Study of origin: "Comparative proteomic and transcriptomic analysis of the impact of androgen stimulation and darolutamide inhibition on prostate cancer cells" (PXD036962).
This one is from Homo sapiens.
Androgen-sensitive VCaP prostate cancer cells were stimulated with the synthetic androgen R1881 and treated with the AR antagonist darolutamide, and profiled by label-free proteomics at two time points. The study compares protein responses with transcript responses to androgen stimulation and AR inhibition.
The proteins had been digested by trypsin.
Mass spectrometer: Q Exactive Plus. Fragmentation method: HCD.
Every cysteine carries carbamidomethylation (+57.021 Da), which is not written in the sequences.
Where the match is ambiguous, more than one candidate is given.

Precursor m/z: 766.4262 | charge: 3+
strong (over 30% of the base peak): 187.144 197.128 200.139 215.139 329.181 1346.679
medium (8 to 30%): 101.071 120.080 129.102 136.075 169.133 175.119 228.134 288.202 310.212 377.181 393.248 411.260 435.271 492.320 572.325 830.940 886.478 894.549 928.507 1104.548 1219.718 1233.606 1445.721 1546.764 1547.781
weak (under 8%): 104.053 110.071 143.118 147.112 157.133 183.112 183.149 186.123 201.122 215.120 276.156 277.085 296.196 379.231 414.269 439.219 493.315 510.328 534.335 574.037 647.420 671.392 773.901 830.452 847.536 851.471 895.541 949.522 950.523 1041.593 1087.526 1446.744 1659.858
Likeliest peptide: TLNIPVLTVIEW[Dioxidation]SQVHFLR
How sure: 0.90
Not ruled out: -
Modified residues: dioxidation on W12; Chemical formula: C107H169N27O29; Mass error: -0.5 ppm; Matched intensity: 64%; Backbone bonds with an ion: 14 of 18; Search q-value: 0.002; Source protein: Lysosome membrane protein 2 (SCARB2, Q14108); Species: Homo sapiens; Residues the ladder does not order: T1-L2, P5-V6, T8-V9, S13-Q14
Annotated peaks: a2 = 187.144, b2 = 215.139, b3 = 329.181, b2-H2O = 197.128, y10 = 1346.679, internal-LN-CO = 200.139, y9 = 1233.606, internal-IPV = 310.212, y4 = 572.325, imm(F) = 120.080, y1 = 175.119, internal-PVLT = 411.260, internal-LN = 228.134, y15^2+ = 928.507, y8 = 1104.548, imm(Q) = 101.071, y7 = 886.478, y2 = 288.202, y3 = 435.271, internal-TV-H2O = 183.112, imm(H) = 110.071, y13^2+ = 830.452, y12^2+ = 773.901, y13 = 1659.858, y5 = 671.392, y8-NH3 = 1087.526, internal-PVLTV = 510.328, internal-TV = 201.122